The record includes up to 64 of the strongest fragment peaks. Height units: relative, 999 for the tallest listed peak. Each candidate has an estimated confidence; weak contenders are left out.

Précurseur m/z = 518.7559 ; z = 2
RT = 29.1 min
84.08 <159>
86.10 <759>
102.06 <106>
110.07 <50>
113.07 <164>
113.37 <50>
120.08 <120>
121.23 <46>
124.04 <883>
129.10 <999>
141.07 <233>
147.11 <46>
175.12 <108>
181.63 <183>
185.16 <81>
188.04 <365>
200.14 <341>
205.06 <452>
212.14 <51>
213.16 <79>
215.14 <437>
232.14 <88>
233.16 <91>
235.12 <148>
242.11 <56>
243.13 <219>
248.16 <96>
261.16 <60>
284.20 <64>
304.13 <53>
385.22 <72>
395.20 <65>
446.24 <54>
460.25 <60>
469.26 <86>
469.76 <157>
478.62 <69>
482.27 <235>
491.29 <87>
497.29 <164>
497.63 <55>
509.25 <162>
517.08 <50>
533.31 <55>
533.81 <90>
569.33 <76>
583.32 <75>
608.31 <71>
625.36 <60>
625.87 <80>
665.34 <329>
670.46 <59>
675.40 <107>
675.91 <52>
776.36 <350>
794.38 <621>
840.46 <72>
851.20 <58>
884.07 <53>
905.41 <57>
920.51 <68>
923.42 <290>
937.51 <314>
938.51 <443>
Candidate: LEEGVNYGR
Match probability: 99%
Modifications: none
Elemental formula: C44H69N13O16
Calculated mass: 1035.4985 Da
Mass error: -1.2 ppm
Cleavages seen: 8 of 8
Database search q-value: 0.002
Identified fragments: 175.12 (y1) | 232.14 (y2) | 395.20 (y3) | 509.25 (y4) | 608.31 (y5) | 665.34 (y6) | 794.38 (y7) | 923.42 (y8) | 243.13 (b2) | 776.36 (y7-H2O) | 905.41 (y8-H2O) | 215.14 (a2) | 86.10 (L/I immonium) | 102.06 (E immonium)
Probably mixed in: GM[+15.9949]VLAKPGSITPHTK [z=3] - 147.11 (y1) | 205.06 (b2) | 248.16 (y2) | 304.13 (b3) | 385.22 (y3) | 482.27 (y4) | 583.32 (y5) | 840.46 (y8) | 937.51 (y9)

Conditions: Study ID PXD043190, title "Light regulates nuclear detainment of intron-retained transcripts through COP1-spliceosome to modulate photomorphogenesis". Species sampled: Arabidopsis thaliana. Sample conditions: genotype: DCS1 overexpression (YFP tag); treatment: immunoprecipitation bait DCS1 (YFP tag). Digestion enzyme: trypsin. Precursors were fragmented using HCD; instrument: Orbitrap Fusion.